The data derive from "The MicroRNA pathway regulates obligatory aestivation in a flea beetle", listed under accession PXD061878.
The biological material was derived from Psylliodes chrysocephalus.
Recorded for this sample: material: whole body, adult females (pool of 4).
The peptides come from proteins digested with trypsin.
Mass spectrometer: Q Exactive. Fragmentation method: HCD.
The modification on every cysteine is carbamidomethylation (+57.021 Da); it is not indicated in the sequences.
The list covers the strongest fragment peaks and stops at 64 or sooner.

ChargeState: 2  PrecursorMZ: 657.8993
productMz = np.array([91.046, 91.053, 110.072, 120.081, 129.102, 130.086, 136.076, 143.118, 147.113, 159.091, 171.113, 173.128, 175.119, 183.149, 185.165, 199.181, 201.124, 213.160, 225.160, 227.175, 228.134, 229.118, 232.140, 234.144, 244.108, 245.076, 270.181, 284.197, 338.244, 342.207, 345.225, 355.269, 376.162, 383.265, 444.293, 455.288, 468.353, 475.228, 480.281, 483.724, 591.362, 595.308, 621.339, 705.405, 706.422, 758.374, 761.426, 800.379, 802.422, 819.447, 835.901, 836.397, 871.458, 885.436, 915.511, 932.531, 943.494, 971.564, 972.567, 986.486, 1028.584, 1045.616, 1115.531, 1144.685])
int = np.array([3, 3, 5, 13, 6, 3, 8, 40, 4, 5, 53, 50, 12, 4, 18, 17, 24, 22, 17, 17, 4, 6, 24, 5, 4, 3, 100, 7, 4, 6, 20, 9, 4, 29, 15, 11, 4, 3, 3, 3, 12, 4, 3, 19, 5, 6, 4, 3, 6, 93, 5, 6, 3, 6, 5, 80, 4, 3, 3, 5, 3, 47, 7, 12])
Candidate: GIVLINNFVLGR (confidence 98%)
Modifications: none
Formula: C61H103N17O15
Calculated monoisotopic mass: 1313.7820 Da
Precursor mass error: +1.6 ppm
Matched intensity: 73%
Bond coverage: 10 of 11
Neutral mass: 1313.784 Da
Residues whose order the peaks leave open: G1-I2
Fragment matches:
* 120.081 = immonium F
* 143.118 = a_2
* 171.113 = b_2
* 175.119 = y_1
* 185.165 = IV-28 internal
* 199.181 = LI-28 internal
* 213.160 = IV internal
* 227.175 = LI internal
* 228.134 = IN internal
* 232.140 = y_2
* 270.181 = b_3
* 345.225 = y_3
* 355.269 = a_4
* 376.162 = NNF internal
* 383.265 = b_4
* 444.293 = y_4
* 475.228 = NNFV internal
* 591.362 = y_5
* 705.405 = y_6
* 706.422 = b_7-18
* 802.422 = y_7-17
* 819.447 = y_7
* 915.511 = y_8-17
* 932.531 = y_8
* 1028.584 = y_9-17
* 1045.616 = y_9
* 1144.685 = y_10